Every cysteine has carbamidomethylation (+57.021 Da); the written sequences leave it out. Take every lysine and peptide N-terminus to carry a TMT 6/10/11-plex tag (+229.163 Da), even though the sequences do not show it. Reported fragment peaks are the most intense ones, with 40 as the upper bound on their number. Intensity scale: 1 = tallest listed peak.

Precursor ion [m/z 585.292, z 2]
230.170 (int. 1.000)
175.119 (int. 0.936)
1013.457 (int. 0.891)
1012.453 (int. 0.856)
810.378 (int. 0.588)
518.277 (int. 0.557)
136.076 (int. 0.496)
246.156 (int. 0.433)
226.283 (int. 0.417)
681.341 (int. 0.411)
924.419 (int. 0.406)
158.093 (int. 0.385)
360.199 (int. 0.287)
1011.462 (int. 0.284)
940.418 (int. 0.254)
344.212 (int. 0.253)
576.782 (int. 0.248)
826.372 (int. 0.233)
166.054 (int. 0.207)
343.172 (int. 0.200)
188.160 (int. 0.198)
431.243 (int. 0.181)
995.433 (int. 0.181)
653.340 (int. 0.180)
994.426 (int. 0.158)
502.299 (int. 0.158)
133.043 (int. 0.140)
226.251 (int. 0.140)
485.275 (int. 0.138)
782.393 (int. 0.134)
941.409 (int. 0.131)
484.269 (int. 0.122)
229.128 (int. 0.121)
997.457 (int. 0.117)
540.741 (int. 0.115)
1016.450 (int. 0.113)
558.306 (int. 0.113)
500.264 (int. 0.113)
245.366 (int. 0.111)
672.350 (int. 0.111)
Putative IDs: {"NSSYENAR": "near certain, 99%"}
Mods: only the fixed ones
Chemical formula: C45[13C]4H77N14[15N]O18
Monoisotopic mass: 1168.5676 Da
Backbone bonds with an ion: 7 of 7
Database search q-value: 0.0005
From protein: Zinc finger and BTB domain-containing protein 38 (ZBTB38, Q8NAP3)
Residues: 583-590
Species: Homo sapiens
Residues whose order the peaks leave open: none
Ions assigned:
175.119	y_1 +R
246.156	y_2 +A
360.199	y_3 +N
826.372	y_7
344.212	b_1 +N
431.243	b_2 +S
518.277	b_3 +S
681.341	b_4 +Y
810.378	b_5 +E
924.419	b_6 +N
158.093	y_1-17
229.128	y_2-17
343.172	y_3-17
500.264	b_3-18
653.340	a_4
576.782	parent-17^2
136.076	Imm-Y
230.170	whole tag

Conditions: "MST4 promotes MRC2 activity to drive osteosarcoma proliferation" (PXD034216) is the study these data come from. The sample comes from Homo sapiens. Conditions of this sample: strain: SaOS-2; material: osteosarcoma cells; tmt mix: MST4 overexpression and empty vector control, three replicates each. Peptides were generated by digestion with trypsin. Run on Orbitrap Fusion, fragmented with HCD.